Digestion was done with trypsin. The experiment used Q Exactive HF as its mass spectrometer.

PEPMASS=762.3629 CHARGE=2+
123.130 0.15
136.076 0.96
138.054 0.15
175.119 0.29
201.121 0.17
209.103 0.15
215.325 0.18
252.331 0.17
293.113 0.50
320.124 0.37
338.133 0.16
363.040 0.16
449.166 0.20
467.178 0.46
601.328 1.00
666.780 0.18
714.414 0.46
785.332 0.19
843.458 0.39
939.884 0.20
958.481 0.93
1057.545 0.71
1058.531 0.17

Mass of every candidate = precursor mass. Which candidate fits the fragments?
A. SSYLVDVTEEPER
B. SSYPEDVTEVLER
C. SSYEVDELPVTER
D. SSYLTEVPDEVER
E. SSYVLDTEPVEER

Candidate C, SSYEVDELPVTER.

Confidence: very high, 99%
Matched peaks:
ion	m/z
immonium Y	136.076
y1	175.119
int YE	293.113
b3-H2O	320.124
b3	338.133
b4-H2O	449.166
b4	467.178
y5	601.328
y6	714.414
y7	843.458
y8	958.481
y9	1057.545